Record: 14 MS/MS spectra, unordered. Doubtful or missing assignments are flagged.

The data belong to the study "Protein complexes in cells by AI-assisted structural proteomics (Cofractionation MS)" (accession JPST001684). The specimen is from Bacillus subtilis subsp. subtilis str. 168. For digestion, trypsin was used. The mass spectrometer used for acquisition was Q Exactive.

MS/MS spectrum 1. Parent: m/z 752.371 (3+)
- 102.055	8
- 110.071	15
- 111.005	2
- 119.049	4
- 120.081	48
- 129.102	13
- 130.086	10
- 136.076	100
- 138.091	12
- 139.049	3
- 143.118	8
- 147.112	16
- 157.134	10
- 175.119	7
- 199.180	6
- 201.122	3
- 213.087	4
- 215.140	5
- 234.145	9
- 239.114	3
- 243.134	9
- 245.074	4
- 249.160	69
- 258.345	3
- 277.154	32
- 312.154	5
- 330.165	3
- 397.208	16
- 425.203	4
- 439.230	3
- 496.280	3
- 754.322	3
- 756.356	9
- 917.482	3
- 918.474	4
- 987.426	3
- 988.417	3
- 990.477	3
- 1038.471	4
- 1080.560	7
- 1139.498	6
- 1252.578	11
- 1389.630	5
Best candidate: LYIESIFHLTN(-nh3)GQPFDYSK
Assignment confidence: tentative
Other possibilities: LYIESIFHLTNGQ(-nh3)PFDYSK (speculative)
The fragments leave the site open.
Neutral mass: 2254.091 Da
Annotated peaks, taking the likeliest candidate: imm. Y = 136.076 | a2 = 249.160 | imm. F = 120.081 | b2 = 277.154 | y3 = 397.208 | y1 = 147.112 | imm. H = 110.071 | y1-H2O = 129.102 | y11 = 1252.578 | y1-NH3 = 130.086 | y2 = 234.145 | int(IE) = 243.134 | y6 = 756.356 | imm. E = 102.055 | y10 = 1139.498 | int(LTN(-nh3)) = 312.154 | y12 = 1389.630 | int(LT) = 215.140 | int(SI) = 201.122 | int(IES) = 330.165

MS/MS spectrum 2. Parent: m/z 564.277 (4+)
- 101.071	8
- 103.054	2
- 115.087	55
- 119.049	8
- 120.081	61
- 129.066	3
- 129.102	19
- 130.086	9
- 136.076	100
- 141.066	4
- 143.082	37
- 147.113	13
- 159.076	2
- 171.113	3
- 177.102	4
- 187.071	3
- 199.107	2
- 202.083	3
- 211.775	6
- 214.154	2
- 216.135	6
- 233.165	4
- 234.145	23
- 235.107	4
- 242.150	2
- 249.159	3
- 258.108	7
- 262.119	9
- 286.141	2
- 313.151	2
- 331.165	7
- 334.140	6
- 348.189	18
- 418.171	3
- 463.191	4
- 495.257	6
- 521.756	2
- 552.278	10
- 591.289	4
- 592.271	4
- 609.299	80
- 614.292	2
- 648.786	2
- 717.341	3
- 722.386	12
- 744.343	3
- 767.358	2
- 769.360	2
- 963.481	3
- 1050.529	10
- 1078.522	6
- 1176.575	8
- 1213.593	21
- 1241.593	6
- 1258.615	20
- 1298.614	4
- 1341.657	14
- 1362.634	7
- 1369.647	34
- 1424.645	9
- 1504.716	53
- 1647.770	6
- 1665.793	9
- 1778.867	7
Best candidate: unknown
Neutral mass: 2253.079 Da

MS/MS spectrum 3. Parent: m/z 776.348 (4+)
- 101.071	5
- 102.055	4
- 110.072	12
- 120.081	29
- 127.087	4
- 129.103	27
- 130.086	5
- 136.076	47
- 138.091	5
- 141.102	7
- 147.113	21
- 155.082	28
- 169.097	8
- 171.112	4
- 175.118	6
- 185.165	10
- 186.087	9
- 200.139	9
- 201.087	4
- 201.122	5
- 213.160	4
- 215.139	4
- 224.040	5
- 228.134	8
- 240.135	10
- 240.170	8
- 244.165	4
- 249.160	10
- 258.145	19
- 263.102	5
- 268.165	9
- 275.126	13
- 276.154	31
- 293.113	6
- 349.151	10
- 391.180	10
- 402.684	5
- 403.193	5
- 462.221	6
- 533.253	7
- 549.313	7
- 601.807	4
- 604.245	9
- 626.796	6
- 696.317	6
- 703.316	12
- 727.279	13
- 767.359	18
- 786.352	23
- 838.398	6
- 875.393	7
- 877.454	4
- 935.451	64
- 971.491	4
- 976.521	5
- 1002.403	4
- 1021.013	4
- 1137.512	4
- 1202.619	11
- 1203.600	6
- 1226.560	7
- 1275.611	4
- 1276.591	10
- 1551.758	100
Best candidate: HHDVDVTAFDYEYGQVPGLPAAYAADEK and an aluminium ion in place of three protons (+23.958 Da), position not fixed by the fragments
Assignment confidence: good
Other possibilities: none in contention
Neutral mass: 3101.363 Da
Annotated peaks: y9 = 935.451 | imm. Y = 136.076 | y2 = 276.154 | imm. F = 120.081 | int(PG) = 155.082 | y1-H2O = 129.103 | b7-H2O = 786.352 | y1 = 147.113 | y2-H2O = 258.145 | y7 = 767.359 | b12++ = 727.279 | b2 = 275.126 | imm. H = 110.072 | b6 = 703.316 | y12 = 1202.619 | y3 = 391.180 | int(YGQ) = 349.151 | int(PAA) = 240.135 | b5 = 604.245 | int(QV-CO) = 200.139 | int(GQ) = 186.087 | int(PGL) = 268.165 | int(PA) = 169.097 | int(QV) = 228.134 | y5 = 533.253 | b8 = 875.393 | int(PA-CO) = 141.102 | y6 = 696.317 | y8 = 838.398 | y4 = 462.221 | y1-NH3 = 130.086 | int(VT) = 201.122 | imm. Q = 101.071 | int(FD) = 263.102 | b7++ = 402.684 | y12++ = 601.807 | int(PG-CO) = 127.087 | imm. E = 102.055 | int(GL) = 171.112 | b10 = 1137.512

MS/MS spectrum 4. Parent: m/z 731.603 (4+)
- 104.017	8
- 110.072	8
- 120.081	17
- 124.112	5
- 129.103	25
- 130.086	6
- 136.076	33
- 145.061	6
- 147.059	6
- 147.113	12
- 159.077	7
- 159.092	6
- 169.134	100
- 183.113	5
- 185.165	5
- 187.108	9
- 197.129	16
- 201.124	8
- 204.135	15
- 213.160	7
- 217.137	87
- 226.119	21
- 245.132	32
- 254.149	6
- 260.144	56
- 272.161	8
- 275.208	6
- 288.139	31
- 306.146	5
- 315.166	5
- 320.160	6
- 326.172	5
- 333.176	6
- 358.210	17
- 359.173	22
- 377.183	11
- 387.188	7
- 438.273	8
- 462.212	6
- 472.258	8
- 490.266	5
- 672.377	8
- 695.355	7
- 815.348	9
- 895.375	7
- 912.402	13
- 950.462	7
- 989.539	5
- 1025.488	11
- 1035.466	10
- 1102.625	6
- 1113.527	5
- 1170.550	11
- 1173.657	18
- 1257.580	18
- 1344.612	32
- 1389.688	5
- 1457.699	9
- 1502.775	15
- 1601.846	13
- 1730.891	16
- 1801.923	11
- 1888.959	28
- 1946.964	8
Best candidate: WFTHNEPIVPVEGGYLYDFHYPNK as its M+1 isotope
Assignment confidence: tentative
Other possibilities: none in contention
Neutral mass: 2922.383 Da (M+1 peak)
Annotated peaks: imm. Y = 136.076 | y1-H2O = 129.103 | y3 = 358.210 | imm. F = 120.081 | b7 = 912.402 | y1 = 147.113 | b8 = 1025.488 | b6 = 815.348 | imm. H = 110.072 | b7-NH3 = 895.375 | imm. W = 159.092 | y1-NH3 = 130.086

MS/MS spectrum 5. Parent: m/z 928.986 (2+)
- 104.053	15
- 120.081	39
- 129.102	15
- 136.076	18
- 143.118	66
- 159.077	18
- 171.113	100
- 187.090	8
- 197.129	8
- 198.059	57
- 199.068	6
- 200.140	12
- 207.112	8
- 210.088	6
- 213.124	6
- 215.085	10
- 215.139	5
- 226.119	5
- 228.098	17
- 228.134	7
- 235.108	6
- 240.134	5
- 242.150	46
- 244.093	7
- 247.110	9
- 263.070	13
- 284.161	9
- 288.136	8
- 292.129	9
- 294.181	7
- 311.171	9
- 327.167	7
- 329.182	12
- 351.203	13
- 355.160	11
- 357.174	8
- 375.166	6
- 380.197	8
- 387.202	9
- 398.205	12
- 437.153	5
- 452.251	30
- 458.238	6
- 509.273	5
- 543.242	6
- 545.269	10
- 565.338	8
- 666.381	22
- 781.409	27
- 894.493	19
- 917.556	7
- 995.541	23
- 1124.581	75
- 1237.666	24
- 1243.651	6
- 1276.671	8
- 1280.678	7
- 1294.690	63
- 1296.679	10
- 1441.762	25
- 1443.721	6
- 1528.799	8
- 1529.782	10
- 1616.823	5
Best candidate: no reliable match
Neutral mass: 1855.957 Da

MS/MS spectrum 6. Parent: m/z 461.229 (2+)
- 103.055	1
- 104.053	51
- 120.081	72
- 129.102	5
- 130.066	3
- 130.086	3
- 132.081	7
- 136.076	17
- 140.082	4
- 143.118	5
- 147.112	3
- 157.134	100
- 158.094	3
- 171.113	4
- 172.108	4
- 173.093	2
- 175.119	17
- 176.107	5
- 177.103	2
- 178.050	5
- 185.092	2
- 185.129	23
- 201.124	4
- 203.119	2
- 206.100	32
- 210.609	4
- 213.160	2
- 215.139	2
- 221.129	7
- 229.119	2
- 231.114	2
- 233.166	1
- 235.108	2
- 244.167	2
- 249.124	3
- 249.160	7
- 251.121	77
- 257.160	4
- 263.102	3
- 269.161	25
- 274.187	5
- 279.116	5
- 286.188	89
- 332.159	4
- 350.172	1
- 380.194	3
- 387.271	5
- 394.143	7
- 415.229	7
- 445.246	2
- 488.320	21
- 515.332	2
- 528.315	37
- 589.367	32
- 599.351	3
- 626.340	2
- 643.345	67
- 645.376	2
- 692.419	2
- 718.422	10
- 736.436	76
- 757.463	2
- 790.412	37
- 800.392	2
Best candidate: MFDIEPR(me)
Assignment confidence: tentative
Other possibilities: none in contention
Neutral mass: 920.443 Da
Annotated peaks: y2 = 286.188 | a2 = 251.121 | imm. F = 120.081 | y5 = 643.345 | imm. M = 104.053 | y4 = 528.315 | y6 = 790.412 | y2-NH3 = 269.161 | y3 = 415.229 | b3 = 394.143 | b2 = 279.116 | y1-NH3 = 172.108 | int(DI-CO) = 201.124 | int(FD) = 263.102 | int(FD-CO) = 235.108 | int(DI) = 229.119

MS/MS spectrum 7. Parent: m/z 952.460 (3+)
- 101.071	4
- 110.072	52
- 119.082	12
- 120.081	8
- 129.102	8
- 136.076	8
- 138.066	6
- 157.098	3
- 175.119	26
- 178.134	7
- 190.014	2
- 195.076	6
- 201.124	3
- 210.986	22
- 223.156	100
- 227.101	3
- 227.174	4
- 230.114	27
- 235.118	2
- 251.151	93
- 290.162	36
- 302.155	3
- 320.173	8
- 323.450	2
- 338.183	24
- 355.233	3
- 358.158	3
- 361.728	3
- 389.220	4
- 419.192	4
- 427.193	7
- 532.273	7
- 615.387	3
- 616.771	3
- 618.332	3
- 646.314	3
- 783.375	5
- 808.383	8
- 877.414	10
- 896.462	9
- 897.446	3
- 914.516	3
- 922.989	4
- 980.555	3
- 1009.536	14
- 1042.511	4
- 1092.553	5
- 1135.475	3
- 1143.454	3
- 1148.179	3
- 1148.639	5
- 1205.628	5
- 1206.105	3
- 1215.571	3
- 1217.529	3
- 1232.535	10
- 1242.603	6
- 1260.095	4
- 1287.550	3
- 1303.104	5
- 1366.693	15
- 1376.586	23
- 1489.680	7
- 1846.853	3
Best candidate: HISPGFSGILLEDIGSPH[+15.9949]C[+71.0371]FEIEDR
Assignment confidence: speculative
Other possibilities: none in contention
Neutral mass: 2854.358 Da
Annotated peaks: a2 = 223.156 | b2 = 251.151 | imm. H = 110.072 | y1 = 175.119 | b3 = 338.183 | y11 = 1376.586 | b13 = 1366.693 | b10 = 1009.536 | y9 = 1232.535 | b9 = 896.462 | imm. F = 120.081 | y6 = 808.383 | b3-H2O = 320.173 | y12 = 1489.680 | y4 = 532.273 | y23++ = 1303.104 | b8 = 783.375 | int(IL) = 227.174 | y3 = 419.192 | y15 = 1846.853 | y9++ = 616.771 | int(IS) = 201.124 | y8 = 1135.475 | int(LED) = 358.158

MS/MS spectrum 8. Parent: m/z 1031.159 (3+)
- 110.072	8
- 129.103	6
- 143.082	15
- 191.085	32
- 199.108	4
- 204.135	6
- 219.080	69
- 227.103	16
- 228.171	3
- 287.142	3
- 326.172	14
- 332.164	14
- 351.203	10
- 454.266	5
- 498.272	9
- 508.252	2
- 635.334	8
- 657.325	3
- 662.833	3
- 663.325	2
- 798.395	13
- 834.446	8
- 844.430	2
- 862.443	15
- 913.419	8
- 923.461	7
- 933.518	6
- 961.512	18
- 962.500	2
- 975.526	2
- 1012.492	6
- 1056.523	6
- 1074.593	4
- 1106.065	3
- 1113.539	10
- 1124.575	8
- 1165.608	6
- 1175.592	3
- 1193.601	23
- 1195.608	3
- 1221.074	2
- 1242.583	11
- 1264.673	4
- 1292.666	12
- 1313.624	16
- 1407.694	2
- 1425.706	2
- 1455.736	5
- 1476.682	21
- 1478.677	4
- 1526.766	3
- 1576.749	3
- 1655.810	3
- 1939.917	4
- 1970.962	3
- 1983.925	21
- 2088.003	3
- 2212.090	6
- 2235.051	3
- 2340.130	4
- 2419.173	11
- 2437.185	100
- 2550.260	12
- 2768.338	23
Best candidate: no confident match
Neutral mass: 3090.455 Da

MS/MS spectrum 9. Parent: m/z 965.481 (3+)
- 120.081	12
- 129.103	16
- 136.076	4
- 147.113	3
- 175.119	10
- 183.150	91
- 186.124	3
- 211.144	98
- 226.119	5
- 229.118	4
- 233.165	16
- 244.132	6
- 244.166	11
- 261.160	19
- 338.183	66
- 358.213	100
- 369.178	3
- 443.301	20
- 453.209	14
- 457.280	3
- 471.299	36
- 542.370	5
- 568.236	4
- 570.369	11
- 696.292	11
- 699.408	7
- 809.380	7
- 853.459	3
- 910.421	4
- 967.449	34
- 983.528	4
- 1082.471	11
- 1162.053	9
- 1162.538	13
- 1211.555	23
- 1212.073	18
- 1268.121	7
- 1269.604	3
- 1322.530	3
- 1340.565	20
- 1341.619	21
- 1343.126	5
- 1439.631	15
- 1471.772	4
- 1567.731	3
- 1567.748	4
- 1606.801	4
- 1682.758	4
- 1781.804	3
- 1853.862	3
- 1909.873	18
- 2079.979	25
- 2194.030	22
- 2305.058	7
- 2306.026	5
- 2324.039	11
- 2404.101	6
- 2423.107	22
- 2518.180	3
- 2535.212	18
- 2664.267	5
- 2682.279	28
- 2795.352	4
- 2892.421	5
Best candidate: not identified
Neutral mass: 2893.421 Da

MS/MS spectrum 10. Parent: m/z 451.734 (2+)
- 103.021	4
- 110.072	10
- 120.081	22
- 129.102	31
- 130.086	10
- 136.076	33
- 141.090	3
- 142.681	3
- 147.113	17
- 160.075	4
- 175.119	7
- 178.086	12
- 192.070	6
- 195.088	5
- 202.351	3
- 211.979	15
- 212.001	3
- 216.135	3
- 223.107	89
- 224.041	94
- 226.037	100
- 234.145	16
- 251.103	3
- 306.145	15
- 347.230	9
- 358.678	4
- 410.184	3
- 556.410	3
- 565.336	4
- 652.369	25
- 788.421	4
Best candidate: SYSAFLSK
Assignment confidence: firm
Other possibilities: none in contention
Bond coverage: 5 of 7
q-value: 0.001
Neutral mass: 901.453 Da
Residues whose order the peaks leave open: S1-Y2, A4-F5
Annotated peaks: a2 = 223.107 | imm. Y = 136.076 | y1-H2O = 129.102 | y6 = 652.369 | imm. F = 120.081 | y1 = 147.113 | y2 = 234.145 | int(SAF) = 306.145 | y1-NH3 = 130.086 | y3 = 347.230 | y5 = 565.336 | b2 = 251.103 | y2-H2O = 216.135

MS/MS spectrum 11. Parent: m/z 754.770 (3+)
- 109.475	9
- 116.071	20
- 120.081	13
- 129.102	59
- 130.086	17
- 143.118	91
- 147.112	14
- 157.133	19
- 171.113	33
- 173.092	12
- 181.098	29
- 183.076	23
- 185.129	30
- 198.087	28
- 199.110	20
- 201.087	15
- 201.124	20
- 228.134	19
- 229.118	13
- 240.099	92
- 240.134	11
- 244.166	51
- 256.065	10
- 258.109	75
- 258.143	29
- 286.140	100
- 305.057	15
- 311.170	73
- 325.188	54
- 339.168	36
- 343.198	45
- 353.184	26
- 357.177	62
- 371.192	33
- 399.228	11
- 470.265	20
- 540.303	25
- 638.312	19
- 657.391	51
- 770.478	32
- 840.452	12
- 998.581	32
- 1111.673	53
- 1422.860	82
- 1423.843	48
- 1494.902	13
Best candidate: E(me)GGILGDLAPTLLDLLGVEKPK
Assignment confidence: tentative
Other possibilities: none in contention
Neutral mass: 2261.288 Da
Annotated peaks: int(LGD) = 286.140 | b3-H2O = 240.099 | int(GI-CO) = 143.118 | y13 = 1422.860 | b3 = 258.109 | int(GDLA) = 357.177 | y1-H2O = 129.102 | y10 = 1111.673 | y6 = 657.391 | y2 = 244.166 | a4 = 343.198 | b4 = 371.192 | int(GI) = 171.113 | y9 = 998.581 | y7 = 770.478 | int(LA) = 185.129 | int(EK) = 258.143 | int(PT-H2O) = 181.098 | b4-H2O = 353.184 | int(PTLLD) = 540.303 | b2-H2O = 183.076 | int(DL-CO) = 201.124 | int(PT) = 199.110 | a1 = 116.071 | b7-H2O = 638.312 | int(GGI) = 228.134 | int(LA-CO) = 157.133 | y1-NH3 = 130.086 | b2 = 201.087 | y1 = 147.112 | int(DL) = 229.118 | b9 = 840.452 | a2 = 173.092 | int(EK-H2O) = 240.134

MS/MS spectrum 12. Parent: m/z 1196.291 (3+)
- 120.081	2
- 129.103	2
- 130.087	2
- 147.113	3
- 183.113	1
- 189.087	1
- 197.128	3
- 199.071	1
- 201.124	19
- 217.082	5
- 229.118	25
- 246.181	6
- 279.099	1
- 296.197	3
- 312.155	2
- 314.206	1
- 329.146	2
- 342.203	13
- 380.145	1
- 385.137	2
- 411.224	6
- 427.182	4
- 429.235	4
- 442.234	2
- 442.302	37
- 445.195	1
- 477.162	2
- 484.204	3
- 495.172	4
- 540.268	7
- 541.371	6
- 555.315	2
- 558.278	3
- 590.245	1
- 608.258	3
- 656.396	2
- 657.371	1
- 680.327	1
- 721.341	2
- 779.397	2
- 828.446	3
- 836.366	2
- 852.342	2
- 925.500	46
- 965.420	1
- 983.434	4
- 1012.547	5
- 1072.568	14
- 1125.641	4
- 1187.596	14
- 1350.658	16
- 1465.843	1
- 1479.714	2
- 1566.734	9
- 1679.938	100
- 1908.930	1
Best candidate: EVEDLLDLTPVLTEELMILSSWLSDKTLSFK with a sodium ion in place of a proton (+21.982 Da); the site is not settled
Assignment confidence: tentative
Other possibilities: none in contention
Neutral mass: 3585.851 Da
Annotated peaks: y8 = 925.500 | b2 = 229.118 | a2 = 201.124 | int(DLL) = 342.203 | y7-NH3++ = 411.224 | b4 = 495.172 | y1 = 147.113 | int(VLT-H2O) = 296.197 | b5 = 608.258 | b7 = 836.366 | imm. F = 120.081 | y1-NH3 = 130.087 | y1-H2O = 129.103 | b6 = 721.341 | b4-H2O = 477.162 | b3 = 380.145 | int(VLT) = 314.206 | b5-H2O = 590.245

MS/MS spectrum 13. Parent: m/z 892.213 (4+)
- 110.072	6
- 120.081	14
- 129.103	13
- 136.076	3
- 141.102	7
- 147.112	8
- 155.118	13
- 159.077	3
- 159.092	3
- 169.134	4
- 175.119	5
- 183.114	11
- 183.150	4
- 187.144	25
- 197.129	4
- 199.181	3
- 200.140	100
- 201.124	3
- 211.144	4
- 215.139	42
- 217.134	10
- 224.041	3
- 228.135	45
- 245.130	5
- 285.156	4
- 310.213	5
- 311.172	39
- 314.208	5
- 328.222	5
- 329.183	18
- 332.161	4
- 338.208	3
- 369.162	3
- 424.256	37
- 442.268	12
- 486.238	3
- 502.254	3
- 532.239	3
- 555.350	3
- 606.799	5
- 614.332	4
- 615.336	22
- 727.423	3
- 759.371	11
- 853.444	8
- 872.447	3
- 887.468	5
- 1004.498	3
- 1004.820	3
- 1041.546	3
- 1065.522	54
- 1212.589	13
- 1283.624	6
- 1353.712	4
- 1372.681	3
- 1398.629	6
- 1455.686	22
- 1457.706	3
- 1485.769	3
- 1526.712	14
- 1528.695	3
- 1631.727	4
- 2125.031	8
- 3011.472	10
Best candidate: NITILPFSAENIKPGMTVIAGN(deam)AFPDTHPEIEK
Assignment confidence: good
Other possibilities: none in contention
Bond coverage: 14 of 32
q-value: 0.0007
Neutral mass: 3564.823 Da
Residues whose order the peaks leave open: N1-I2, F7-K13, P14-I19, G21-N22, P25-D26, T27-H28, P29-E32
Annotated peaks: a2 = 200.140 | y9 = 1065.522 | b2 = 228.135 | int(IT) = 215.139 | b3-H2O = 311.172 | b4-H2O = 424.256 | int(IT-CO) = 187.144 | y5 = 615.336 | y13 = 1455.686 | b3 = 329.183 | imm. F = 120.081 | y14 = 1526.712 | y1-H2O = 129.103 | y10 = 1212.589 | b4 = 442.268 | int(TV-H2O) = 183.114 | int(PF-CO) = 217.134 | y28 = 3011.472 | y7 = 853.444 | y20 = 2125.031 | y1 = 147.112 | imm. H = 110.072 | y11 = 1283.624 | int(ITI) = 328.222 | int(PF) = 245.130 | int(TVI) = 314.208 | y10++ = 606.799 | int(ITI-H2O) = 310.213 | y7+++ = 285.156 | int(PFS) = 332.161 | int(IT-H2O) = 197.129 | int(LP-CO) = 183.150 | int(LP) = 211.144 | y27++ = 1457.706 | int(PGMTV) = 486.238 | b5 = 555.350 | int(TV) = 201.124 | y28+++ = 1004.498 | int(SA) = 159.077 | int(PFSAE) = 532.239

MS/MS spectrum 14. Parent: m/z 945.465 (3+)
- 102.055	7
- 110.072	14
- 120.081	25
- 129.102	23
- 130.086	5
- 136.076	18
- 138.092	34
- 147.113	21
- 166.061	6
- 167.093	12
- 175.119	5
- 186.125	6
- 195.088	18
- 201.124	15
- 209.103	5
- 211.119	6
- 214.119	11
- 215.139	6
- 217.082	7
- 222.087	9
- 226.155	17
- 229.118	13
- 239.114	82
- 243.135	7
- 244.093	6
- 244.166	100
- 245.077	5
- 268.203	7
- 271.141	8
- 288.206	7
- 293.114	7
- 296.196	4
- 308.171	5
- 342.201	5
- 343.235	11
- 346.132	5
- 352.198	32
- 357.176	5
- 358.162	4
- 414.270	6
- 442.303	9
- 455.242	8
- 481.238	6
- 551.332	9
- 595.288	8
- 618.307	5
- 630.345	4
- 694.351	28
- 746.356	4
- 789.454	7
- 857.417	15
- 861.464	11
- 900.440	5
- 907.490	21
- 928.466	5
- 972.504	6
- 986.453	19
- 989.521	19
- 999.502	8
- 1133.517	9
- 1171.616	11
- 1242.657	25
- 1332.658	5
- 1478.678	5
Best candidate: unassigned
Neutral mass: 2833.373 Da